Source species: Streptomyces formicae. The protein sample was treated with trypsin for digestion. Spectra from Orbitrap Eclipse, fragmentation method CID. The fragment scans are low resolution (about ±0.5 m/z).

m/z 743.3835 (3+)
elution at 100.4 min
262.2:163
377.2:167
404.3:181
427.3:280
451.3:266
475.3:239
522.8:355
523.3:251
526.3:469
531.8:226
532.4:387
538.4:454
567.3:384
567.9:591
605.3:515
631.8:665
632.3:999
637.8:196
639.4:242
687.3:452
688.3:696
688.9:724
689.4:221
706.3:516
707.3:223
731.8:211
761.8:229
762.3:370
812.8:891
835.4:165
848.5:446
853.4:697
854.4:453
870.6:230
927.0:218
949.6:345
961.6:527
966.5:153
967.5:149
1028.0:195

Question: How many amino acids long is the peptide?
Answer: Its length is 18 residues.

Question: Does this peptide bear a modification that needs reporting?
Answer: Yes. To report: a TMTpro tag on the N-terminus.

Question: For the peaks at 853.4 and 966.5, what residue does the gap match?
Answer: With a residue mass of 113.1, leucine or isoleucine (L/I) matches the gap of 113.1.

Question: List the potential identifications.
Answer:
1. [TMTpro]-VQGSGDTLAELFTDLDSR (almost certain)

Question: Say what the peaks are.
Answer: 262.2 y2, 377.2 y3, 404.3 b1, 427.3 y7++, 531.8 b8++, 532.4 b2, 567.3 b9++, 605.3 y5, 631.8 b10++, 688.3 b11++, 706.3 y6, 707.3 y6 13C, 762.3 b12++, 812.8 b13++, 835.4 y7-H2O, 848.5 b6, 853.4 y7, 854.4 y7 13C, 949.6 b7, 966.5 y8, 1028.0 b17++

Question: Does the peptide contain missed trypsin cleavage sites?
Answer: None.